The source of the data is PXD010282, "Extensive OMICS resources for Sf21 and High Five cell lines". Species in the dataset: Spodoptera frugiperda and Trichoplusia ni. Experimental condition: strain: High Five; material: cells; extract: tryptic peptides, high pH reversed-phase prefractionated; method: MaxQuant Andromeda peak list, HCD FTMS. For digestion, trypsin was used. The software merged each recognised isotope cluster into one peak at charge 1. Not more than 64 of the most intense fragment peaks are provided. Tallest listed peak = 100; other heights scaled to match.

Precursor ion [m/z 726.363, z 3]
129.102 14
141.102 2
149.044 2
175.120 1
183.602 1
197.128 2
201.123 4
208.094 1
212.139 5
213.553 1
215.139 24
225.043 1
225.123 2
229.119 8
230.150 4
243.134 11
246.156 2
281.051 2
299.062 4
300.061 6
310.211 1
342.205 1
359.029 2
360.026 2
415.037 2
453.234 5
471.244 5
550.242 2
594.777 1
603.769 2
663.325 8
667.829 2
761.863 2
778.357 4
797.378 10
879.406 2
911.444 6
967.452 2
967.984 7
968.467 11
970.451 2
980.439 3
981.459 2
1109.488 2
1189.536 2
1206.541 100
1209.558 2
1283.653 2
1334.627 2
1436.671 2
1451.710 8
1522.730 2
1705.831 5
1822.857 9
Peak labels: 175.120 -> y1, 550.242 -> y4, 663.325 -> y5, 778.357 -> y6, 879.406 -> y7, 980.439 -> y8, 1109.488 -> y9, 1206.541 -> y10, 603.769 -> y10++, 1334.627 -> y11, 667.829 -> y11++, 1522.730 -> y13, 761.863 -> y13++, 797.378 -> y14++, 911.444 -> y16++, 967.984 -> y17++, 243.134 -> b2, 471.244 -> b4, 1189.536 -> y10-NH3, 594.777 -> y10-H2O++, 225.123 -> b2-H2O, 453.234 -> b4-H2O, 215.139 -> a2, 201.123 -> int(IS), 212.139 -> int(TK-H2O), 229.119 -> int(ID), 230.150 -> int(TK), 342.205 -> int(IID)
Peptide call: EIIDIASTKPETTDISQC(cam)R
Estimated probability: 0.99
Other contenders: none close
Matched intensity: 72% | Cleavages seen: 14 of 18 | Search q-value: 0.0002 | Protein match: Inner nuclear membrane protein Man1-like (LOC113500863, A0A7E5WA50) | Neutral mass: 2176.067 Da